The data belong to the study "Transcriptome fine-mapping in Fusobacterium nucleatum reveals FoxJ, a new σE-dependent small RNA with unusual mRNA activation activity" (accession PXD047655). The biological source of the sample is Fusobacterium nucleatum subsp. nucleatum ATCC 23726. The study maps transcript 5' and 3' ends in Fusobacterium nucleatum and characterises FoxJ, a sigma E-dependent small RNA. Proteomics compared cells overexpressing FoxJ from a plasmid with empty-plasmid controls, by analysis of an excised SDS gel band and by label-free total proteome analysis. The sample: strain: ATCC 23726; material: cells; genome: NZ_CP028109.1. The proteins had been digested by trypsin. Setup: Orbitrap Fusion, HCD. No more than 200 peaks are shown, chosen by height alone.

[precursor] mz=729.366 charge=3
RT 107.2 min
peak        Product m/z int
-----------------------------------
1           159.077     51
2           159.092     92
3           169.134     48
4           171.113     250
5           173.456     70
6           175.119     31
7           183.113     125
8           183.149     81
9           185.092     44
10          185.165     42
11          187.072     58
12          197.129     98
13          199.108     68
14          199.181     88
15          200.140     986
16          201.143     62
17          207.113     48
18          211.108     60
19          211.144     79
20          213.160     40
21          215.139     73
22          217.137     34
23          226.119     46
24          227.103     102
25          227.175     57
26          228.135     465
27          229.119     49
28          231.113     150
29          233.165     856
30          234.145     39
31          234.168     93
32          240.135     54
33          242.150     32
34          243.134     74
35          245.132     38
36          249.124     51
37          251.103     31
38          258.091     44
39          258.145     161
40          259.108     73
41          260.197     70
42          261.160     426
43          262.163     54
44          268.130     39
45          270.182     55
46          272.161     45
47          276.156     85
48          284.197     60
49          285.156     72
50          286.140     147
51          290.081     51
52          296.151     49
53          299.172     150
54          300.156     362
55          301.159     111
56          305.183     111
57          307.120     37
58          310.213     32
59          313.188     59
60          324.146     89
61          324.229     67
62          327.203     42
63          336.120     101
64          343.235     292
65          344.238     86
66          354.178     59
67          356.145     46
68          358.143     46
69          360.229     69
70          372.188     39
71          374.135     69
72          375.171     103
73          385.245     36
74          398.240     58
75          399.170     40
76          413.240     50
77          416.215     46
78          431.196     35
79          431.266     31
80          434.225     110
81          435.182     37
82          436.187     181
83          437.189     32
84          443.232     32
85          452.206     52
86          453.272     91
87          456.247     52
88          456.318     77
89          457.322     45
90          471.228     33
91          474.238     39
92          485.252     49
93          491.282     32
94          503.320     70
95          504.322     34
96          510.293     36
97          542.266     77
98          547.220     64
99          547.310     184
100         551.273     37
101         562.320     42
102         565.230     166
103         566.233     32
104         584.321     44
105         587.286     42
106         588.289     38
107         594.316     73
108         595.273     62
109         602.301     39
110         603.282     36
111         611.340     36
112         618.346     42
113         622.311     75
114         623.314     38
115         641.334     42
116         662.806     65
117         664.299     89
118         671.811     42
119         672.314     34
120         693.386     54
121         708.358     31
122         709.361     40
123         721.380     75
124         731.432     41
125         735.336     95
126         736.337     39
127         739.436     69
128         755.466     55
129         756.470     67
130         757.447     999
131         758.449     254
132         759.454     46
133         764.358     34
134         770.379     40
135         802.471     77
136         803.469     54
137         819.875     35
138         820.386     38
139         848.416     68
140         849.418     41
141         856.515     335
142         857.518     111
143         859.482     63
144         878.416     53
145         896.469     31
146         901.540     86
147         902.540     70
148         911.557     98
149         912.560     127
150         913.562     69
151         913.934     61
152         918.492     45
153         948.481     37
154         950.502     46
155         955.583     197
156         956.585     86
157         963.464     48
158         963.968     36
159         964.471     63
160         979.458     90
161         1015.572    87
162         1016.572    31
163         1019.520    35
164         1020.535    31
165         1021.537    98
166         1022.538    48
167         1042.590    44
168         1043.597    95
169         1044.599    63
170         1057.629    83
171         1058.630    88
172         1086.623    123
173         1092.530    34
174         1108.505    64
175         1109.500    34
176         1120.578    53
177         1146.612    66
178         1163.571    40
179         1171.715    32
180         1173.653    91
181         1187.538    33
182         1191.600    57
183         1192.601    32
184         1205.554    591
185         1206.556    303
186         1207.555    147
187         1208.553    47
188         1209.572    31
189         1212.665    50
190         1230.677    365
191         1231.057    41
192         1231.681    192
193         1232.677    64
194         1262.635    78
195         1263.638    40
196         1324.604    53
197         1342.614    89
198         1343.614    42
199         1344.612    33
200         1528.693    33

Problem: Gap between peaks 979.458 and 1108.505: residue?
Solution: With a residue mass of 129.043, glutamate (E) matches the gap of 129.047.

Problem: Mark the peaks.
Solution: 276.16 (y2) | 436.19 (y3) | 565.23 (y4) | 664.30 (y5) | 735.34 (y6) | 848.42 (y7) | 979.46 (y8) | 1108.51 (y9) | 1205.55 (y10) | 603.28 (y10^2+) | 1342.61 (y11) | 671.81 (y11^2+) | 1528.69 (y12) | 878.42 (y14^2+) | 913.93 (y15^2+) | 963.46 (y16^2+) | 261.16 (b2) | 360.23 (b3) | 431.27 (b4) | 258.15 (y2-H2O) | 547.22 (y4-H2O) | 1187.54 (y10-H2O) | 1324.60 (y11-H2O) | 662.81 (y11-H2O^2+) | 819.88 (y13-H2O^2+) | 233.17 (a2) | 270.18 (int(VAV)) | 284.20 (int(LVA)) | 299.17 (int(AVQ)) | 300.16 (int(AVE)) | 358.14 (int(PEM)) | 398.24 (int(VAVQ)) | 413.24 (int(LAVE)) | 452.21 (int(QWH)) | 471.23 (int(PEML)) | 485.25 (int(AVQW)) | 542.27 (int(PEMLA)) | 551.27 (int(VQWH)) | 641.33 (int(PEMLAV)) | 159.09 (imm(W)) | 234.17 (a2 M+1) | 262.16 (b2 M+1) | 301.16 (int(AVE) M+1) | 437.19 (y3 M+1) | 566.23 (y4 M+1) | 672.31 (y11^2+ M+1) | 736.34 (y6 M+1) | 849.42 (y7 M+1) | 963.97 (y16^2+ M+1) | 964.47 (y16^2+ M+2) | 1109.50 (y9 M+1) | 1206.56 (y10 M+1) | 1207.56 (y10 M+2) | 1208.55 (y10 M+3) | 1343.61 (y11 M+1) | 1344.61 (y11 M+2)

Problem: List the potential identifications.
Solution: {"FLVAVQWHPEMLAVEC[Carbamidomethyl]EK": "near certain, 99%"}
Likely interfering peptide: NIGSMVVPILEGTK, 2+, precursor 729.41. Ions: 228.14 (b2) | 285.16 (b3) | 305.18 (y3) | 372.19 (b4) | 434.23 (y4) | 547.31 (y5) | 602.30 (b6) | 757.45 (y7) | 856.52 (y8) | 955.58 (y9) | 1086.62 (y10) | 1173.65 (y11) | 1230.68 (y12)